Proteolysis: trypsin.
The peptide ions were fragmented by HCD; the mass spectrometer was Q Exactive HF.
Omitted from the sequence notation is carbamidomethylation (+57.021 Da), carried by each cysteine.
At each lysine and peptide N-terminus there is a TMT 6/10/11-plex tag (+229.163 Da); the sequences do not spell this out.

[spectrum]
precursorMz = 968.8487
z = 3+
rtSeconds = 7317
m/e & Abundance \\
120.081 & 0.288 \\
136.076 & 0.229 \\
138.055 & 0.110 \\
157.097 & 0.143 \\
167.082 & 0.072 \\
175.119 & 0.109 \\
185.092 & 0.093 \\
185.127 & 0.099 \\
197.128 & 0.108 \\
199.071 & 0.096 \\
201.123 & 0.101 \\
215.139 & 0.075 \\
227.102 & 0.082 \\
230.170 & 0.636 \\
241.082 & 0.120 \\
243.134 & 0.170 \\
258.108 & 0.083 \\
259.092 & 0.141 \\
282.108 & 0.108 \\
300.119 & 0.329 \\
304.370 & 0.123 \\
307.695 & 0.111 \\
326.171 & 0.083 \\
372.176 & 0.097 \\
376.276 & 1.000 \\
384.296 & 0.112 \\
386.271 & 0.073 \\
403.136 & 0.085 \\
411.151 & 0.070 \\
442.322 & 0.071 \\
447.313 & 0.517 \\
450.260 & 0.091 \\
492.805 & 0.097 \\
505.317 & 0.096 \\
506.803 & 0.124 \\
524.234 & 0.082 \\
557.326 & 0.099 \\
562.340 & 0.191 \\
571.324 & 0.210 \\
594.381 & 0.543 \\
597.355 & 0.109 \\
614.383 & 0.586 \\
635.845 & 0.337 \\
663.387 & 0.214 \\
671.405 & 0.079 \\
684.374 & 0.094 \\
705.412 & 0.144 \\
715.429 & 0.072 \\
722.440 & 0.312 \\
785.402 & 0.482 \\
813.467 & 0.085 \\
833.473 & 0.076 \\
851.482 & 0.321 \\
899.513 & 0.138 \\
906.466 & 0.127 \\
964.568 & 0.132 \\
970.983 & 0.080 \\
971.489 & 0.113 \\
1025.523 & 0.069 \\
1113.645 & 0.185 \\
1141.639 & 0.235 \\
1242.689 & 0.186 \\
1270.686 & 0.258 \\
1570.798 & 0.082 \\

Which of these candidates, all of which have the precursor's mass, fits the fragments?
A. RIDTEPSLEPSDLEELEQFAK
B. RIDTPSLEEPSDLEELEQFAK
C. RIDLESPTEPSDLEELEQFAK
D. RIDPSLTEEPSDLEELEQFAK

It is B, RIDTPSLEEPSDLEELEQFAK. The b and y ion matches total 18 for A, 21 for B, 17 for C and 18 for D.

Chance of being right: 0.99
Matched peaks: 120.081 = imm(F); 157.097 = int PS-CO; 167.082 = int PS-H2O; 185.092 = int PS; 201.123 = int SL; 215.139 = int LE-CO; 227.102 = int EP; 230.170 = whole tag; 241.082 = int EE-H2O; 243.134 = int LE; 258.108 = int EQ; 259.092 = int EE; 282.108 = int PSD-H2O; 300.119 = int PSD; 307.695 = b3^2; 372.176 = int LEE; 376.276 = y1; 386.271 = b1; 447.313 = y2; 450.260 = b6^2; 506.803 = b7^2; 571.324 = b8^2; 594.381 = y3; 597.355 = b3-NH3; 614.383 = b3; 635.845 = b9^2; 684.374 = b10^2; 705.412 = y4-NH3; 715.429 = b4; 722.440 = y4; 785.402 = b12^2; 833.473 = y5-H2O; 851.482 = y5; 899.513 = b6; 906.466 = b14^2; 964.568 = y6; 970.983 = b15^2; 971.489 = b15^2+i; 1113.645 = a8; 1141.639 = b8; 1242.689 = a9; 1270.686 = b9